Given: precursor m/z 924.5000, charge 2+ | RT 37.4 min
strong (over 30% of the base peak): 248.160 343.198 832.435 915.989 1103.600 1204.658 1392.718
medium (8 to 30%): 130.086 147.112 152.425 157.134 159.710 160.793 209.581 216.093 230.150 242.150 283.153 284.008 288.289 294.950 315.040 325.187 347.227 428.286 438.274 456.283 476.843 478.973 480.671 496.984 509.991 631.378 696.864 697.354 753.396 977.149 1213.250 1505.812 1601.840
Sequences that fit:
  ALGTLGMTTNEKGQVVTK (confidence 99%)
Mods: none
Molecular formula: C78H138N22O27S
Calculated mass: 1846.9822 Da
Precursor error: +1.7 ppm
Cleavages seen: 10 of 17
From protein: E3 ubiquitin-protein ligase UBR4 (UBR4, Q5T4S7)
Residues: 4803-4820
Taxon: Homo sapiens
Neutral mass: 1846.985 Da
Order not fixed by the main ion series: A1-L2, G6-M7, T9-K12, G13-V15
Marked peaks: 130.086 (y1-NH3), 147.112 (y1), 157.134 (a2), 230.150 (y2-H2O), 242.150 (b3), 248.160 (y2), 325.187 (b4-H2O), 343.198 (b4), 347.227 (y3), 428.286 (y4-H2O), 438.274 (b5-H2O), 456.283 (b5), 631.378 (y6), 696.864 (y13(2+)), 753.396 (y14(2+)), 832.435 (y16(2+)), 915.989 (parent-NH3(2+)), 1103.600 (y10), 1204.658 (y11), 1392.718 (y13), 1505.812 (y14)

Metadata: The sample analysed here came from Homo sapiens. Cleaved with trypsin. The experiment used HCD for fragmentation.